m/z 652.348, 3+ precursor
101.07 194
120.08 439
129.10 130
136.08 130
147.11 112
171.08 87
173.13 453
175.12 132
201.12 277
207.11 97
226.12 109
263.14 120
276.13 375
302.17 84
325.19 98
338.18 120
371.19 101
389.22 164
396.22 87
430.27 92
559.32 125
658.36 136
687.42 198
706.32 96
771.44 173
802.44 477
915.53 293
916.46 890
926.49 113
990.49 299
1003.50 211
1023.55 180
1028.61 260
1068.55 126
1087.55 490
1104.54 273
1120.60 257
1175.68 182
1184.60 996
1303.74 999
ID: APQVYVLPPPAEEMTK(cam)K
Match confidence: doubtful
Alternative assignments: APQVYVLPPPAEEM(cam)TKK - doubtful
Precursor neutral mass: 1954.022 Da
Fragment assignments (best match):
147.11	y1
990.49	y8
1087.55	y9
1184.60	y10
396.22	b4
658.36	b6
771.44	b7
129.10	y1-H2O
325.19	PQV internal
101.07	Imm-Q
136.08	Imm-Y

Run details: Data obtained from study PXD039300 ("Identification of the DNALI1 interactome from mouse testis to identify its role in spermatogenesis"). Material from Mus musculus was analysed. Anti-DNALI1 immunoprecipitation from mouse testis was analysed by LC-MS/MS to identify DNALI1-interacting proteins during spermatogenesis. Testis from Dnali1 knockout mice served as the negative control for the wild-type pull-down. Digestion protease: trypsin. The software merged each recognised isotope cluster into one peak at charge 1.